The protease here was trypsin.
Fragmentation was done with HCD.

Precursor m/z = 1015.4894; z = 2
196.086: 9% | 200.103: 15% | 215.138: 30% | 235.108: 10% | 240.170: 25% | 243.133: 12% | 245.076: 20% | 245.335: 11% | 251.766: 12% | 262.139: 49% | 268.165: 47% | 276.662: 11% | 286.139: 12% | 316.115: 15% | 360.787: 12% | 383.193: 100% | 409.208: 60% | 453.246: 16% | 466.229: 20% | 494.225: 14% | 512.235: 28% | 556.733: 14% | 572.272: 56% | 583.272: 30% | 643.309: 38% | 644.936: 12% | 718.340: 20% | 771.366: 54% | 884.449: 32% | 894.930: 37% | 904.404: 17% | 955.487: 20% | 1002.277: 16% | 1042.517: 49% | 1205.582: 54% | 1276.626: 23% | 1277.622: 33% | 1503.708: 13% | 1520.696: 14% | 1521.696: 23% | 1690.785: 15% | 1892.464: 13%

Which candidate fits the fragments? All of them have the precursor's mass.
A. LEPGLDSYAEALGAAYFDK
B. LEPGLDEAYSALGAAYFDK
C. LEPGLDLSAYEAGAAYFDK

LEPGLDEAYSALGAAYFDK, labeled B. Totals of matched b and y ions: 10 for A, 13 for B and 8 for C.

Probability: 99%
Peak annotations:
- 383.193: int(PGLD)
- 409.208: y3
- 572.272: y4
- 771.366: y7
- 1205.582: y11
- 262.139: y2
- 1042.517: y10
- 268.165: int(PGL)
- 643.309: y5
- 1277.622: y12 13C
- 884.449: y8
- 583.272: int(PGLDEA)
- 215.138: a2
- 512.235: int(PGLDE)
- 1521.696: y14 13C
- 1276.626: y12
- 955.487: y9
- 245.076: int(DE)
- 200.103: int(GAA)
- 316.115: int(DEA)
- 1690.785: y16
- 1520.696: y14
- 286.139: int(GLD)
- 243.133: b2
- 235.108: int(AY)